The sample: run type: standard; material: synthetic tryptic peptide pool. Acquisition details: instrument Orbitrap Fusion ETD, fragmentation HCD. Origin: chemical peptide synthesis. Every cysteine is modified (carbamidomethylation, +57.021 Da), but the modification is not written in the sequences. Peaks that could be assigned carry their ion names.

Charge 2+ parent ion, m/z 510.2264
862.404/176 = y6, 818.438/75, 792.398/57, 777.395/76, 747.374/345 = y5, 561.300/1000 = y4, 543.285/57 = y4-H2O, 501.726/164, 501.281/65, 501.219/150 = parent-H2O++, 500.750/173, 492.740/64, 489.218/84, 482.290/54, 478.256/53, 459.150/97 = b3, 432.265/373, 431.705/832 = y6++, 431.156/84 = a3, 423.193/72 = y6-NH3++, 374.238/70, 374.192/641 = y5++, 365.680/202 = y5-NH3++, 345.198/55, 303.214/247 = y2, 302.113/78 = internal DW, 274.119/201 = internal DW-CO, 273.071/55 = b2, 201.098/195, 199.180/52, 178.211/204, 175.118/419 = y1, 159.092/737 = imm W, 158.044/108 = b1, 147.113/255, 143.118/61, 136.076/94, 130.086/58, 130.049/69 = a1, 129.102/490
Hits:
1. (ac)-DDWEEKR	high, 90%
Modified residues: acetylation on the N-terminus
Elemental formula: C43H62N12O17
Precursor mass error: +2.6 ppm
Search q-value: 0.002
Neutral mass: 1018.438 Da